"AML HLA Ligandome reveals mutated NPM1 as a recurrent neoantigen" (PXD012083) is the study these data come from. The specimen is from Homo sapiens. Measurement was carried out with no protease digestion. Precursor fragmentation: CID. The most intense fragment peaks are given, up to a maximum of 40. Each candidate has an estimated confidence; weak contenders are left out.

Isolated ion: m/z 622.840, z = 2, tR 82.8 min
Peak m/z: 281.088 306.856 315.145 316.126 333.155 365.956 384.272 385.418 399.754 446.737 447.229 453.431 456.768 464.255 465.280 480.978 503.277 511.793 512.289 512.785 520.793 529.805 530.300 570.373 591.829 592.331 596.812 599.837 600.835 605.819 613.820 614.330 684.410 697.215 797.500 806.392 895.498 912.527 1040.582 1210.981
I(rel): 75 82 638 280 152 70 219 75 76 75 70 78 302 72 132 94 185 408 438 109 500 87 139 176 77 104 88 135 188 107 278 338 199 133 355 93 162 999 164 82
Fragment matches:
333.16 y2
384.27 b3
570.37 b5
684.41 b6
797.50 b7
912.53 b8
456.77 b8(2+)
1040.58 b9
520.79 b9(2+)
315.15 y2-H2O
316.13 y2-NH3
895.50 b8-NH3
511.79 b9-H2O(2+)
614.33 precursor-NH3(2+)
Best candidate: RVKSVNLDQW
Estimated confidence: secure, 99%
Chemical formula: C55H89N17O16
Theoretical neutral mass: 1243.6673 Da
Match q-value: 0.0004
Order taken from the database: R1-K3, S4-V5